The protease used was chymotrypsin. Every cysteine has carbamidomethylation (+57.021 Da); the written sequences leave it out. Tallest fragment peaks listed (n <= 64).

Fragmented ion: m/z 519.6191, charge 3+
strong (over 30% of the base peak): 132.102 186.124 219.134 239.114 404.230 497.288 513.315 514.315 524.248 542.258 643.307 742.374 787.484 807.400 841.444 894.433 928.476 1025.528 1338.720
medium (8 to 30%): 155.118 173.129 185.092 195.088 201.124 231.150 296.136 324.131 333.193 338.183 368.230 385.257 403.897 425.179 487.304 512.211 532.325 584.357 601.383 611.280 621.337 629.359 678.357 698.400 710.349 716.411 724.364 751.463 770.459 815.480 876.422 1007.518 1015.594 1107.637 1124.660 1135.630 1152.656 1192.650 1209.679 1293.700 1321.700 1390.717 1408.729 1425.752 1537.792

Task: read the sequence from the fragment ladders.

Neutral mass 1555.835 Da (precursor m/z 519.6191, 3+).

Here is the y series, read from the C-terminus and starting from water plus a proton (19.018):
y1 132.102: +113.084 = L/I
y2 219.134: +87.032 = S
y? 542.258: +323.124 = possibly H + W
y? 643.307: +101.049 = T
y? 742.374: +99.067 = V
y? 841.444: +99.070 = V
y? 928.476: +87.032 = S
y? 1025.528: +97.052 = P
The gap from the last y ion to the whole peptide (MH+) is 531.31, which corresponds to a gap that this step does not resolve

From the N-terminus, the b series, with one proton (1.007) as its origin:
b? 385.257: +384.250 = a gap that this step does not resolve
b? 532.325: +147.068 = F
b? 716.411: +184.086 = possibly P + S
b? 815.480: +99.069 = V
b? 1015.594: +200.114 = possibly L/I + S, or T + V
b? 1152.656: +137.062 = H
b? 1209.679: +57.023 = G
b? 1338.720: +129.041 = E
b? 1425.752: +87.032 = S
End of the b ladder to MH+ - H2O: 113.08 = L/I

So far the sequence reads {384.250}FPSVVTHGESL, with masses in place of the unread parts. Read L as L or I.

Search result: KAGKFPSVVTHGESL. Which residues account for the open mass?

Gap 384.250 -> KAGK (384.249)
The peptide's calculated mass is 1555.836 Da.

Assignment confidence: high
Peak annotations:
- 132.102: y1
- 185.092: int(PS)
- 186.124: int(GK)
- 195.088: int(HG)
- 201.124: y2-H2O
- 219.134: y2
- 239.114: int(TH)
- 296.136: int(THG)
- 324.131: int(HGE)
- 333.193: int(GKF)
- 338.183: int(VTH)
- 368.230: b4-NH3
- 385.257: b4
- 404.230: int(AGKF)
- 425.179: int(THGE)
- 514.315: b5-H2O
- 524.248: y5-H2O
- 532.325: b5
- 542.258: y5
- 621.337: int(PSVVTH)
- 643.307: y6
- 698.400: b7-H2O
- 716.411: b7
- 724.364: y7-H2O
- 742.374: y7
- 787.484: a8
- 815.480: b8
- 841.444: y8
- 928.476: y9
- 1007.518: y10-H2O
- 1015.594: b10
- 1025.528: y10
- 1124.660: a11
- 1135.630: b11-NH3
- 1152.656: b11
- 1192.650: b12-NH3
- 1209.679: b12
- 1321.700: b13-NH3
- 1338.720: b13
- 1408.729: b14-NH3
- 1425.752: b14